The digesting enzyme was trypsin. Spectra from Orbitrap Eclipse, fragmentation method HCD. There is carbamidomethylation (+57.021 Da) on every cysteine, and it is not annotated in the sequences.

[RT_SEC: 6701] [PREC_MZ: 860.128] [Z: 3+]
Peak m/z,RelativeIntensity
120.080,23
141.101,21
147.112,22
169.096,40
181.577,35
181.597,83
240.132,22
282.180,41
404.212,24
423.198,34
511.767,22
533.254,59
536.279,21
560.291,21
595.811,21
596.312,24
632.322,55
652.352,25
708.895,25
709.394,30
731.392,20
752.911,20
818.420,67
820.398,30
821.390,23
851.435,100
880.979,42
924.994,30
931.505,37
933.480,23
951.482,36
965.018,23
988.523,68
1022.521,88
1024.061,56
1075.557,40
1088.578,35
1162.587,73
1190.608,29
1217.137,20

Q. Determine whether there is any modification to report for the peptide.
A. No.

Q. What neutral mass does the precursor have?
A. Mass (neutral) 2577.362 Da, computed as (m/z − 1.00728) × 3.

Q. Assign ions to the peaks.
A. y1 +K = 147.112 | y3 +QE = 404.212 | y4 +E = 533.254 | y5 +V = 632.322 | y6 +V = 731.392 | y7 +S = 818.420 | y8 +L = 931.505 | y9 +G = 988.523 | y10 +S = 1075.557 | y11 +S = 1162.587 | y19(2+) = 965.018 | b4 = 423.198 | b5 +I = 536.279 | b9 = 951.482 | b10 +A = 1022.521 | b10(2+) = 511.767 | b11(2+) +P = 560.291 | b12 +A = 1190.608 | b12(2+) = 595.811 | b13(2+) +L = 652.352 | b14(2+) +I = 708.895 | b18(2+) = 880.979 | b8-H2O = 820.398 | b9-H2O = 933.480 | int. AP-CO = 141.101 | int. AP = 169.096 | int. APA = 240.132 | int. IAP = 282.180 | b12(2+) isotope = 596.312 | b14(2+) isotope = 709.394

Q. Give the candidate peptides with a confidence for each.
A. AVDHINSTIAPALISSGLSVVEQEK
P(correct): 99%
Alternatives: none close

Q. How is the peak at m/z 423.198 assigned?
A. m/z 423.198 is due to b4, that is, the first 4 residues (AVDH), charge 1+.

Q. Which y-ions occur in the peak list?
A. y1, y3, y4, y5, y6, y7, y8, y9, y10, y11 and y19.

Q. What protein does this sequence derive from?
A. Gamma-enolase (ENO2, P09104), residues 65 to 89.